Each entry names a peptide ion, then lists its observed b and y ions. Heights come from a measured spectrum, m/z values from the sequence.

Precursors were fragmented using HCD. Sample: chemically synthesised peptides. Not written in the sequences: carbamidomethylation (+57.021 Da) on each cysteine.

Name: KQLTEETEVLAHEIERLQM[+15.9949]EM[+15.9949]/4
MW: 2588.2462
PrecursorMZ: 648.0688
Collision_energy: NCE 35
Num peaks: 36
166.053 100 y1
257.161 15 b2
295.096 9 y2
300.671 2 b5++
365.193 5 b6++
370.245 24 b3
415.716 6 b7++
442.131 13 y3
471.293 14 b4
480.238 8 b8++
529.772 4 b9++
586.314 2 b10++
600.335 37 b5
636.334 8 b16+++
674.029 2 b17+++
674.305 16 y10++
683.274 2 y5
690.362 4 b12++
709.824 7 y11++
716.715 20 b18+++
729.378 31 b6
754.883 6 b13++
765.727 14 b19+++
808.741 12 b20+++
815.900 11 y13++
830.425 16 b7
880.421 7 y14++
930.945 6 y15++
959.468 27 b8
968.418 4 y7
1010.539 3 b17++
1058.536 13 b9
1059.988 2 y17++
1081.502 5 y8
1210.544 4 y9
1242.658 2 b11

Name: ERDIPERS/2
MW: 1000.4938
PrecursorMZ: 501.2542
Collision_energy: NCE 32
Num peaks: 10
262.151 32 y2
401.178 59 b3
436.733 100 y7++
448.733 65 b7++
488.246 95 y4
514.262 46 b4
601.330 63 y5
611.315 22 b5
716.357 57 y6
740.357 54 b6

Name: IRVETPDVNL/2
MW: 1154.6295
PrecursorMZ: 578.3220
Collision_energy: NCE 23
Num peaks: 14
132.102 8 y1
246.145 44 y2
345.213 4 y3
406.219 7 b7++
455.753 21 b8++
498.303 8 b4
512.775 23 b9++
557.293 15 y5
599.351 40 b5
658.341 3 y6
811.431 64 b7
910.499 100 b8
1024.542 26 b9
1042.553 2 y9

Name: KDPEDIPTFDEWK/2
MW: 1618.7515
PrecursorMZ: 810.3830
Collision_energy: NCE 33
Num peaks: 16
147.113 18 y1
244.129 27 b2
333.192 24 y2
462.235 6 y3
470.225 7 b4
577.262 7 y4
585.251 10 b5
688.822 13 y11++
698.336 22 b6
724.330 5 y5
825.378 7 y6
922.430 100 y7
1035.515 11 y8
1150.542 10 y9
1279.584 6 y10
1376.637 13 y11

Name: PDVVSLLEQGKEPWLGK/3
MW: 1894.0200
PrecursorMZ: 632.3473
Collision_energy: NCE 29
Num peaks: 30
147.113 7 y1
204.134 30 y2
213.087 86 b2
312.155 63 b3
317.218 14 y3
411.224 19 b4
457.758 5 y8++
498.256 9 b5
503.298 2 y4
521.788 9 y9++
586.309 12 y10++
600.350 35 y5
611.340 12 b6
642.851 19 y11++
648.346 5 b12++
696.872 5 b13++
699.393 16 y12++
724.424 7 b7
729.393 12 y6
742.909 100 y13++
792.443 84 y14++
841.977 70 y15++
853.467 5 b8
857.488 7 y7
899.491 65 y16++
914.509 26 y8
1042.568 12 y9
1171.611 14 y10
1284.695 7 y11
1484.811 2 y13

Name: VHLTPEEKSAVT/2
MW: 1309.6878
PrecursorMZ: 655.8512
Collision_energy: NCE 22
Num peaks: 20
120.066 2 y1
219.134 6 y2
237.135 45 b2
350.219 32 b3
451.266 37 b4
505.298 2 y5
511.269 2 b9++
537.787 7 y10++
546.788 20 b10++
596.322 100 b11++
606.317 19 y11++
634.341 3 y6
677.362 3 b6
806.404 5 b7
860.436 27 y8
934.499 2 b8
961.484 18 y9
1074.568 24 y10
1092.568 5 b10
1191.637 1 b11

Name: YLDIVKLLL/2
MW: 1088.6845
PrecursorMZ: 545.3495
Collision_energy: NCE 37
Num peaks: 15
132.102 26 y1
245.186 22 y2
277.155 58 b2
358.270 5 y3
392.182 100 b3
423.260 3 b7++
486.365 64 y4
505.266 17 b4
585.433 23 y5
604.334 6 b5
698.517 4 y6
732.429 3 b6
813.544 9 y7
845.513 13 b7
926.628 1 y8

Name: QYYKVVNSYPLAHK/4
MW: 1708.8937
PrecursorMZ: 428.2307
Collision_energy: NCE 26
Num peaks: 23
147.113 12 y1
178.108 1 y3++
283.176 37 y5++
284.172 13 y2
292.129 3 b2
355.209 38 y3
364.708 5 y6++
408.224 6 y7++
419.243 14 y11+++
465.246 17 y8++
468.293 22 y4
473.598 6 y12+++
491.753 6 b8++
514.780 4 y9++
521.937 3 b13+++
527.952 2 y13+++
565.346 100 y5
573.285 4 b9++
628.362 2 y11++
728.409 5 y6
815.441 5 y7
929.484 2 y8
982.499 1 b8

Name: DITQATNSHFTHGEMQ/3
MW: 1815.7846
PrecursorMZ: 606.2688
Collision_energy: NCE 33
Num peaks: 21
147.076 100 y1
229.118 46 b2
278.117 35 y2
330.166 8 b3
425.182 3 y7++
464.181 4 y4
493.711 1 y8++
537.227 2 y9++
594.249 5 y10++
601.240 10 y5
644.772 7 y11++
680.291 18 y12++
702.288 6 y6
744.320 4 y13++
794.844 15 y14++
849.356 6 y7
986.415 5 y8
1073.447 4 y9
1187.490 2 y10
1288.537 2 y11
1359.575 2 y12

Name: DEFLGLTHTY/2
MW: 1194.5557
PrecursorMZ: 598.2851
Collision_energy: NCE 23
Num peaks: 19
182.081 12 y1
245.077 47 b2
283.129 6 y2
392.145 65 b3
402.716 1 y7++
420.188 6 y3
476.250 19 y8++
505.229 18 b4
507.748 1 b9++
521.235 18 y4
562.251 6 b5
634.320 8 y5
675.335 5 b6
691.341 100 y6
776.383 2 b7
804.425 45 y7
913.441 3 b8
951.493 32 y8
1014.489 3 b9

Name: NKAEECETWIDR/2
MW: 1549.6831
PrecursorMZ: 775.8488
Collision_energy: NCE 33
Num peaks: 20
175.119 33 y1
243.145 30 b2
290.146 9 y2
314.182 28 b3
403.230 9 y3
443.225 10 b4
572.267 6 b5
589.309 12 y4
690.357 17 y5
718.827 21 y11++
732.298 1 b6
819.400 12 y6
861.341 2 b7
962.388 3 b8
979.430 34 y7
1108.473 37 y8
1148.468 1 b9
1237.515 69 y9
1308.552 100 y10
1376.579 2 b11